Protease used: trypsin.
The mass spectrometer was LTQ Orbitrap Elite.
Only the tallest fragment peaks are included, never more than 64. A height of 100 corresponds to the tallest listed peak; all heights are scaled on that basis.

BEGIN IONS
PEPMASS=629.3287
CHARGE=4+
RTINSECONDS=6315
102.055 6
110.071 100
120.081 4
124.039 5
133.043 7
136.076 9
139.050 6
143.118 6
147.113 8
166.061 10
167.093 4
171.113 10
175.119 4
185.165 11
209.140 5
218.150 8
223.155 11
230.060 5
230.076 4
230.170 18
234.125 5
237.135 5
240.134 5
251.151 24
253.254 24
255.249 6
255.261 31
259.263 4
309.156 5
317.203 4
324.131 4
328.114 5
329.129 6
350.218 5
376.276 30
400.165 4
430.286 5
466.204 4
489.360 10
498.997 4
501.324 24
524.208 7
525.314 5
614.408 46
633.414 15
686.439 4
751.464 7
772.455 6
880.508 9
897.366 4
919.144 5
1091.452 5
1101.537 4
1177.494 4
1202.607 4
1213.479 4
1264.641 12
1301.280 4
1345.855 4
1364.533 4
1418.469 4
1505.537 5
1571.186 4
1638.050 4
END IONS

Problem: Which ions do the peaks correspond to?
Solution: 376.276 = y1 | 489.360 = y2 | 633.414 = y4 | 317.203 = b1 | 430.286 = b2 | 501.324 = b3 | 614.408 = b4 | 751.464 = b5 | 880.508 = b6 | 1264.641 = b10 | 686.439 = y5-H2O | 143.118 = LG-CO internal | 171.113 = LG internal | 223.155 = IH-CO internal | 230.076 = GGD internal | 251.151 = IH internal | 324.131 = HEG internal | 328.114 = PDD internal | 102.055 = imm. E | 110.071 = imm. H | 230.170 = cleaved tag

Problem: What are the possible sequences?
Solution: (tmt)-SIAIHEGPDDLGM(ox)GGDAGSLK(tmt)
Confidence: near certain

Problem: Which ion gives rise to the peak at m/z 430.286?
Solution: The signal at m/z 430.286 is annotated b2: the first 2 residues (SI), charge 1+.

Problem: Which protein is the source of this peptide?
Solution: Superoxide dismutase, Cu-Zn family (MGAL_10B006249, A0A8B6H5V4), residues 271 to 291; number of other genes with the same peptide: 1.